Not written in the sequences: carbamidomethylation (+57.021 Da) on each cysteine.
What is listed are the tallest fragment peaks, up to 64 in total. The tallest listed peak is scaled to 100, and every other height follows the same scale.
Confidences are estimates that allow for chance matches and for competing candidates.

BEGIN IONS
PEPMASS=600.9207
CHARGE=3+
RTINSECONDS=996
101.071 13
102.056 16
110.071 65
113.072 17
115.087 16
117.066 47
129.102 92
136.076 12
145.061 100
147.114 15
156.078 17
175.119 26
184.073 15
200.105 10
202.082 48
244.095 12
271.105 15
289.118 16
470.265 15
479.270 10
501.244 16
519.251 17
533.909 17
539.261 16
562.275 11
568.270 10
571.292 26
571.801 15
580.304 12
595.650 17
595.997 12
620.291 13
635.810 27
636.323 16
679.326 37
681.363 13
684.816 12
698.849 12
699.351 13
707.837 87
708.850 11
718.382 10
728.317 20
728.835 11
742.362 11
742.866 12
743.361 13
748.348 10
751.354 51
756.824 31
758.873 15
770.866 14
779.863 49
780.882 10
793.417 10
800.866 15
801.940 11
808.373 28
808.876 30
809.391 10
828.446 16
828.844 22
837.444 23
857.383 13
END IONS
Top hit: SGGSGSESDHTTRS[Phospho]SLR, 0.30 or SGGSGSESDHTTRSS[Phospho]LR, 0.25 or SGGSGSESDHTT[Phospho]RSSLR, 0.15 or SGGSGSESDHT[Phospho]TRSSLR, 0.15
Same sequence; the site is what is uncertain.
Protein's organism: Homo sapiens
Neutral mass: 1799.740 Da
Interpreted peaks (first sequence):
175.119,y1
519.251,y8^2+
728.317,y12^2+
756.824,y13^2+
828.844,y15^2+
145.061,b2
202.082,b3
289.118,b4
470.265,y8-98^2+
571.292,y10-98^2+
635.810,y11-98^2+
679.326,y12-98^2+
707.837,y13-98^2+
751.354,y14-98^2+
779.863,y15-98^2+
808.373,y16-98^2+
184.073,b3-18
271.105,b4-18
117.066,a2
568.270,precursor-98^3+
102.056,E immonium
110.071,H immonium
808.876,y16-98^2+ M+1

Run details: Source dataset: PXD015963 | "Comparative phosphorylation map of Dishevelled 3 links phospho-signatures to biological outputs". The sample was taken from Homo sapiens. FLAG-DVL3 immunoprecipitation, SDS-PAGE band excision, trypsin then chymotrypsin in-gel digestion; 1/10 analysed directly, 9/10 TiO2 phosphopeptide enriched; nanoLC C18 65 min gradient, Orbitrap Elite top10 DDA with HCD. enzyme=trypsin. Fragmentation was carried out by HCD, with LTQ Orbitrap Elite as the instrument.